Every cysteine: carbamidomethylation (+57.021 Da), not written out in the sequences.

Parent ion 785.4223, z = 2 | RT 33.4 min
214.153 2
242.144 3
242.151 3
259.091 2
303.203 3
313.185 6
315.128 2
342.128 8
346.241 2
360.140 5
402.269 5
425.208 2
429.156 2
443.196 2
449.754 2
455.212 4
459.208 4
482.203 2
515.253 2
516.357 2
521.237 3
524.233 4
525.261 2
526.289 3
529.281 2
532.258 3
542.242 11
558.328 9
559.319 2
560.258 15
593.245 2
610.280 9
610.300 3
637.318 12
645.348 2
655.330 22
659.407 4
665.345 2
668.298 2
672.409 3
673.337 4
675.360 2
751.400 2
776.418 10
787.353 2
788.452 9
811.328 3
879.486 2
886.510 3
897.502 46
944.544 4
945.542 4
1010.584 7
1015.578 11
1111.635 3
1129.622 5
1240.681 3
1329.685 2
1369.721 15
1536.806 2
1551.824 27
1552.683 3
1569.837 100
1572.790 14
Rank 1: SIEETLPELPDAKK
Confidence: 99%
Alternative assignments: none in contention
Chemical formula: C69H116N16O25
Bond coverage: 7 of 13
From protein: Aspartyl/glutamyl-tRNA(Asn/Gln) amidotransferase subunit B (gatB, Q9A5L1)
Location: 312-325
Measured neutral mass: 1568.830 Da
Identified fragments: {"internal EET-18": 342.128, "y3": 346.241, "internal EET": 360.140, "internal ELPD": 455.212, "b4": 459.208, "a5": 532.258, "b5-18": 542.242, "y5": 558.328, "b5": 560.258, "a6": 645.348, "b6-18": 655.330, "b6": 673.337, "p-18^2": 776.418, "y8-18": 879.486, "y8": 897.502, "y9": 1010.584, "y10": 1111.635, "y11": 1240.681, "y12": 1369.721, "p": 1569.837}
Likely also present: QIAENAGVEGSIVVGK/2 at m/z 785.92, with b2 242.151, y3 303.203, b3 313.185, y4 402.269, y7 659.407, y8 788.452, y10 944.544, y11 1015.578, y12 1129.622

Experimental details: Taxon: Caulobacter vibrioides NA1000. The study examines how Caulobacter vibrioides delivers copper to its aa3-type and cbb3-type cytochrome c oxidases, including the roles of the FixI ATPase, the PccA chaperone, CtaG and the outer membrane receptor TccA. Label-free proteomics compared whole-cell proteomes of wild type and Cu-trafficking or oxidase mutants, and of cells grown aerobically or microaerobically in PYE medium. Experimental condition: strain: NA1000; material: whole cells. Protease for the digest: trypsin. Spectra were acquired on timsTOF Pro.